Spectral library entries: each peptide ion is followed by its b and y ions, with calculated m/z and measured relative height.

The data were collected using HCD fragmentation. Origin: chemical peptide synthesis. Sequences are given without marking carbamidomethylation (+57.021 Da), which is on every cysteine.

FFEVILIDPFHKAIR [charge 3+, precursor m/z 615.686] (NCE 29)
175.119	8	y1
288.203	2	y2
295.144	63	b2
312.701	6	y5 2+
359.240	7	y3
386.235	2	y6 2+
424.187	53	b3
434.761	70	y7 2+
487.335	10	y4
492.275	32	y8 2+
523.255	14	b4
548.817	42	y9 2+
605.359	87	y10 2+
624.394	11	y5
636.339	6	b5
661.901	100	y11 2+
711.435	53	y12 2+
749.423	1	b6
771.462	2	y6
775.956	83	y13 2+
849.490	16	y14 2+
868.515	71	y7
983.542	44	y8
1096.626	24	y9
1209.710	14	y10
1322.794	3	y11

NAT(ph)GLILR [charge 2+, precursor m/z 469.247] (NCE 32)
175.119	24	y1
186.087	21	b2
257.689	3	y4 2+
288.203	23	y2
367.101	6	b3
401.287	54	y3
424.123	2	b4
514.371	23	y4
571.393	100	y5
752.407	3	y6

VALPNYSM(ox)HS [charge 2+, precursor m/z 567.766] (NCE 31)
171.113	68	b2
243.109	9	y2
284.197	9	b3
390.144	6	y3
426.171	88	y7 2+
477.176	11	y4
482.713	16	y8 2+
640.240	17	y5
754.282	21	y6
851.335	100	y7
964.419	8	y8
1035.456	5	y9

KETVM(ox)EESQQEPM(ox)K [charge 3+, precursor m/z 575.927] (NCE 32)
147.113	12	y1
258.145	12	b2
294.148	11	y2
303.152	17	b5 2+
324.655	2	y5 2+
359.193	8	b3
367.673	9	b6 2+
388.684	2	y6 2+
391.201	100	y3
432.200	9	y7 2+
458.261	38	b4
475.710	8	b8 2+
520.244	19	y4
539.740	3	b9 2+
603.769	3	b10 2+
605.296	24	b5
648.302	30	y5
668.290	4	b11 2+
734.339	39	b6
776.361	11	y6
863.393	55	y7
950.414	10	b8
992.435	4	y8
1078.472	8	b9
1121.478	3	y9
1206.531	1	b10

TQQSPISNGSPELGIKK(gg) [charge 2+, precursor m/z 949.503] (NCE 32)
230.114	82	b2
261.156	28	y1
358.172	27	b3
389.251	84	y2
445.204	29	b4
559.356	45	y4
672.440	24	y5
727.404	21	y13 2+
898.536	100	y7
985.568	15	y8
1042.589	39	y9
1156.632	33	y10
1243.664	69	y11
1453.801	86	y13
1540.833	38	y14

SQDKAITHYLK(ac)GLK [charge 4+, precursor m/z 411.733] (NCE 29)
147.113	63	y1
216.098	33	b2
260.197	8	y2
317.218	54	y3
382.239	7	y6 2+
438.603	7	y11 3+
441.227	9	b8 2+
450.769	65	y7 2+
476.945	17	y12 3+
487.324	66	y4
501.293	82	y8 2+
522.759	9	b9 2+
530.257	19	b5
557.835	24	y9 2+
579.301	6	b10 2+
593.353	56	y10 2+
600.408	71	y5
763.471	100	y6
900.530	10	y7
1001.578	18	y8

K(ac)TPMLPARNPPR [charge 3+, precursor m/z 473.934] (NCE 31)
175.119	2	y1
272.160	5	b2
369.224	2	y3
404.233	5	y7 2+
460.775	6	y8 2+
526.289	8	b9 2+
574.816	100	b10 2+
625.345	7	y11 2+
807.458	1	y7

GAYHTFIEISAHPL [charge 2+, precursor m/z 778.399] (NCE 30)
229.155	100	y2
292.129	4	b3
366.214	12	y3
429.188	23	b4
460.219	3	b8 2+
524.283	10	y5
530.236	24	b5
632.838	21	y11 2+
637.367	6	y6
664.325	16	b12 2+
677.304	9	b6
712.852	5	b13 2+
766.409	7	y7
790.388	11	b7
879.493	10	y8
919.431	17	b8
1026.562	14	y9
1032.515	17	b9
1119.547	7	b10
1127.609	28	y10
1190.584	12	b11
1327.643	11	b12

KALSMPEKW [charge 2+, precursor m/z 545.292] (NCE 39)
200.139	20	b2
205.097	45	y1
313.223	30	b3
333.192	95	y2
400.255	15	b4
462.235	10	y3
531.296	70	b5
559.287	100	y4
690.328	15	y5
757.391	20	b7
777.360	15	y6
885.486	10	b8
890.444	15	y7
961.481	15	y8

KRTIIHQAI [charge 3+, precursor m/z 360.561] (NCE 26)
132.102	39	y1
203.139	12	y2
331.198	2	y3
375.243	100	b6 2+
439.272	76	b7 2+
468.257	3	y4
474.791	55	b8 2+
476.290	2	y8 2+
499.335	2	b4
581.341	3	y5
612.419	9	b5
749.478	13	b6

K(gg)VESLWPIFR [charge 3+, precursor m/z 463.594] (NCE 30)
175.119	5	y1
266.666	29	y4 2+
322.187	11	y2
342.214	2	b2
359.705	1	y5 2+
429.229	1	b6 2+
435.271	13	y3
471.256	3	b3
532.324	100	y4
558.288	6	b4
671.372	36	b5
718.404	6	y5
857.452	4	b6

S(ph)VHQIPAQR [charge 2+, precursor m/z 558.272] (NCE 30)
175.119	18	y1
374.215	2	y3
404.133	12	b3
425.238	88	y7 2+
471.267	100	y4
474.772	13	y8 2+
532.192	8	b4
584.352	51	y5
645.276	11	b5
712.410	98	y6
849.469	5	y7

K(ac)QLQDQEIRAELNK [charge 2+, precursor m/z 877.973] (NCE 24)
147.113	32	y1
261.156	65	y2
299.171	100	b2
374.240	54	y3
412.255	68	b3
503.282	10	y4
540.314	17	b4
574.320	14	y5
655.341	72	b5
691.357	61	b11 2+
728.891	71	y12 2+
730.421	46	y6
747.899	47	b12 2+
804.921	61	b13 2+
843.505	13	y7
912.442	17	b7
972.547	13	y8
1100.606	96	y9
1181.627	14	b9
1215.633	39	y10
1343.691	59	y11
1381.707	62	b11
1456.775	82	y12
1494.791	63	b12